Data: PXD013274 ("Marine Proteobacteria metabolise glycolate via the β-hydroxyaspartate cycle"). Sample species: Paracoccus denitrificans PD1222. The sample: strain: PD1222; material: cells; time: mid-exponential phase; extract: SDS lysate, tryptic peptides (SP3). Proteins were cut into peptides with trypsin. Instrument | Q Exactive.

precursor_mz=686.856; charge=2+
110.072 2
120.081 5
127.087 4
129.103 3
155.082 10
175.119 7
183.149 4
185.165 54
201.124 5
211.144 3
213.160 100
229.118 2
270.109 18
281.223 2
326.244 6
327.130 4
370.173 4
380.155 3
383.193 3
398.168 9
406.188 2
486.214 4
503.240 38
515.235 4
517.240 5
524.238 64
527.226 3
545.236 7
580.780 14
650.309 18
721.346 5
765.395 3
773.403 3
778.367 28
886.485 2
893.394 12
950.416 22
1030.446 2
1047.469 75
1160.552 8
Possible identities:
- IVLPGDGAFPAC[Carbamidomethyl]R | 99%
Mods: carbamidomethylation on C12 | Chemical formula: C61H97N17O17S | Calculated mass: 1371.6969 Da | Species: Paracoccus denitrificans
Fragment assignments: 213.160 = b2, 1047.469 = y10, 524.238 = y10²⁺, 185.165 = a2, 503.240 = y4, 778.367 = y7, 950.416 = y9, 650.309 = y5, 270.109 = int PGD, 580.780 = y11²⁺, 893.394 = y8, 155.082 = int PG, 398.168 = int PGDGA, 1160.552 = y11, 175.119 = y1, 545.236 = int PGDGAF, 326.244 = b3, 721.346 = y6, 120.081 = immonium F, 183.149 = int LP-CO, 515.235 = y10-H2O²⁺, 486.214 = y4-NH3, 327.130 = int PGDG, 127.087 = int PG-CO, 211.144 = int LP, 383.193 = int LPGD, 1030.446 = y10-NH3, 406.188 = y3